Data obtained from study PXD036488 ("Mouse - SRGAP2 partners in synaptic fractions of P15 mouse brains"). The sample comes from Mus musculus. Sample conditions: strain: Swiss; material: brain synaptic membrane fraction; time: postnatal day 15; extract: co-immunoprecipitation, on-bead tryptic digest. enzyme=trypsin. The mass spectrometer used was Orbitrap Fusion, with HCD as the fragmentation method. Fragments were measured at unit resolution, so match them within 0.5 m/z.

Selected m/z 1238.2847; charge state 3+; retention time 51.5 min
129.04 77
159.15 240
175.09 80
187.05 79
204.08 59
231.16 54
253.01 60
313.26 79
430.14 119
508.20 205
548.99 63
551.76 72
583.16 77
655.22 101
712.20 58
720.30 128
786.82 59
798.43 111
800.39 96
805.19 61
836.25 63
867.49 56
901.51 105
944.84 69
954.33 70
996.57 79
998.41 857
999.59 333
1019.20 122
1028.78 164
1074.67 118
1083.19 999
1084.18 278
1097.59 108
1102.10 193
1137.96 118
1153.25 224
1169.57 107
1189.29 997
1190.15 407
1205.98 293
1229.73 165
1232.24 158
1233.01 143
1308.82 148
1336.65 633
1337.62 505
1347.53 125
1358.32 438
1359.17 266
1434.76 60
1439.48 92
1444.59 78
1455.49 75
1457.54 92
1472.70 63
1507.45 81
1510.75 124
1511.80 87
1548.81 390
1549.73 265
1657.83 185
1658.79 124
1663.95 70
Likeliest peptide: SQSLQDQPTRNLAAFPASHDPDPAAVPTPTATPSAR
Certainty: probable, 90%
PTMs: none
Chemical formula: C159H250N48O55
Monoisotopic mass: 3711.8241 Da
Error: +2.2 ppm
Intensity explained: 67%
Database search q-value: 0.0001
From protein: Misshapen-like kinase 1 (Mink1, Q9JM52)
Protein's organism: Mus musculus
Observed mass: 3711.832 Da
Fragment ions: 175.09 -> y1; 430.14 -> y4; 800.39 -> y8; 901.51 -> y9; 998.41 -> y10; 1097.59 -> y11; 1336.65 -> y14; 1548.81 -> y16; 1663.95 -> y17; 944.84 -> y19^2+; 1028.78 -> y21^2+; 1102.10 -> y22^2+; 1229.73 -> y25^2+; 1019.20 -> y30^3+; 1439.48 -> b13; 720.30 -> b13^2+; 1510.75 -> b14; 1657.83 -> b15; 1083.19 -> b20^2+; 1189.29 -> b22^2+; 1308.82 -> b25^2+; 1358.32 -> b26^2+; 1457.54 -> b28^2+; 1434.76 -> y15-NH3; 867.49 -> b8-NH3; 1137.96 -> y23^2+ or y33^3+; 1232.24 -> prec-H2O^3+; 999.59 -> y10 M+1; 1337.62 -> y14 M+1; 1511.80 -> b14 M+1; 1549.73 -> y16 M+1; 1658.79 -> b15 M+1